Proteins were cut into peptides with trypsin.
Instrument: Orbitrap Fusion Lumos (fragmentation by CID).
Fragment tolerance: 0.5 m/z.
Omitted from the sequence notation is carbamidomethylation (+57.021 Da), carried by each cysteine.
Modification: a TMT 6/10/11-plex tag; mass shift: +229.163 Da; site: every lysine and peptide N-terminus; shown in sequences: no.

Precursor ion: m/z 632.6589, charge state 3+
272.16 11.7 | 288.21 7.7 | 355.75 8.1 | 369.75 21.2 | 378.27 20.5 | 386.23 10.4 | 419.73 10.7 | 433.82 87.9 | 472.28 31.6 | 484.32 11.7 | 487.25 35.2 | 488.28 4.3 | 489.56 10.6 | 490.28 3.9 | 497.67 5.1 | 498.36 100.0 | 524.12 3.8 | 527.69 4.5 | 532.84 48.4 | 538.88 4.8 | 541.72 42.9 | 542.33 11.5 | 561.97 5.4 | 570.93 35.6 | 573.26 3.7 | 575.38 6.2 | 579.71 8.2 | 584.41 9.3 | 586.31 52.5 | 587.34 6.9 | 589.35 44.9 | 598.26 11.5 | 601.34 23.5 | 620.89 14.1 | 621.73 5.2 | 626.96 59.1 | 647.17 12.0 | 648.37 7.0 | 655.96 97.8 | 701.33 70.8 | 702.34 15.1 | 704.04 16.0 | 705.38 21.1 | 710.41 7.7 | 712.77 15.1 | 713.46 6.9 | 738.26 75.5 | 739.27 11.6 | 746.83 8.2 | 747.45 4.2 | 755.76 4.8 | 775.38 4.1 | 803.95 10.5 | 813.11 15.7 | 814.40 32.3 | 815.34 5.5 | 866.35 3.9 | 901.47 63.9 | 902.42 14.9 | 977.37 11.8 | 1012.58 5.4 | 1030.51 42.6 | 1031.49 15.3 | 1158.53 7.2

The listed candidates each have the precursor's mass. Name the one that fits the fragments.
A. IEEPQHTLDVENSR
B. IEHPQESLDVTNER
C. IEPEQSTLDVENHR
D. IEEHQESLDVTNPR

The answer is IEEHQESLDVTNPR, option D. Compare the matched b and y ions: 7 for A, 2 for B, 2 for C and 25 for D.

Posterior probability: 99%
Fragment matches: b(6) 2+ at 498.36 | b(9) 2+ at 655.96 | b(5) 2+ at 433.82 | b(4) at 738.26 | y(6) at 701.33 | y(8) at 901.47 | precursor-H2O 3+ at 626.96 | y(5) at 586.31 | b(7)-H2O 2+ at 532.84 | b(8)-H2O 2+ at 589.35 | b(7) 2+ at 541.72 | y(9) at 1030.51 | y(4) at 487.25 | y(7) at 814.40 | b(2) at 472.28 | b(3) at 601.34 | b(4) 2+ at 369.75 | b(10) 2+ at 705.38 | y(12)-H2O 2+ at 704.04 | b(12) 2+ at 813.11 | y(9) iso1 at 1031.49 | y(6) iso1 at 702.34 | y(12) 2+ at 712.77 | y(8) iso1 at 902.42 | y(2) at 272.16 | b(4) iso1 at 739.27 | b(8) 2+ at 598.26 | b(12)-H2O 2+ at 803.95 | y(3) at 386.23 | b(11)-H2O 2+ at 746.83 | y(10) 2+ at 579.71 | a(4) at 710.41 | y(10) at 1158.53 | y(5) iso1 at 587.34 | y(7) iso1 at 815.34 | y(9)-H2O at 1012.58 | b(11) 2+ at 755.76 | y(4) iso1 at 488.28 | b(5) at 866.35 | a(3) at 573.26